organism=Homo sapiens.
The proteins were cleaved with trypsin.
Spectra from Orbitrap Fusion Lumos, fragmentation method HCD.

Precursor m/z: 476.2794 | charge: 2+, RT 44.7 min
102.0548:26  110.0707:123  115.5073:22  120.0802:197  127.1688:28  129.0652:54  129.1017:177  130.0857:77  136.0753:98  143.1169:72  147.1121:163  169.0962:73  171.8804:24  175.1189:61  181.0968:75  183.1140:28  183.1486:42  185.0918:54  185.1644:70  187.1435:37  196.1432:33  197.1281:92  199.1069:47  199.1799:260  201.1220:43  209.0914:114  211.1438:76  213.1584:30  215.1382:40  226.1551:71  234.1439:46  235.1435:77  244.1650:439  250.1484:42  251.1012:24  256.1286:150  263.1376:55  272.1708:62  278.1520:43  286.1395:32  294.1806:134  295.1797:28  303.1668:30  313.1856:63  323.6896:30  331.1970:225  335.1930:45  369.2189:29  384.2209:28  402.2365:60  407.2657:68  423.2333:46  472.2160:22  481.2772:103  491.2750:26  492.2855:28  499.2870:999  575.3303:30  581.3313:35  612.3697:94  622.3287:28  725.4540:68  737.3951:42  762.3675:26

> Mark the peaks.
147.1121 [y1 +K]; 244.1650 [y2 +P]; 331.1970 [y3 +S]; 402.2365 [y4 +A]; 499.2870 [y5 +P]; 250.1484 [y5++]; 612.3697 [y6 +I]; 725.4540 [y7 +L]; 129.1017 [y1-H2O]; 130.0857 [y1-NH3]; 226.1551 [y2-H2O]; 313.1856 [y3-H2O]; 384.2209 [y4-H2O]; 481.2772 [y5-H2O]; 209.0914 [b2-H2O]; 102.0548 [a1]; 199.1069 [a2]; 169.0962 [int PA]; 183.1486 [int PL-CO]; 185.0918 [int SP]; 211.1438 [int PL]; 256.1286 [int PAS]

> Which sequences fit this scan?
EPLIPASPK
Estimated probability: 99%
Not ruled out: none close

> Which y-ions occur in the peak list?
y1, y2, y3, y4, y5, y6 and y7.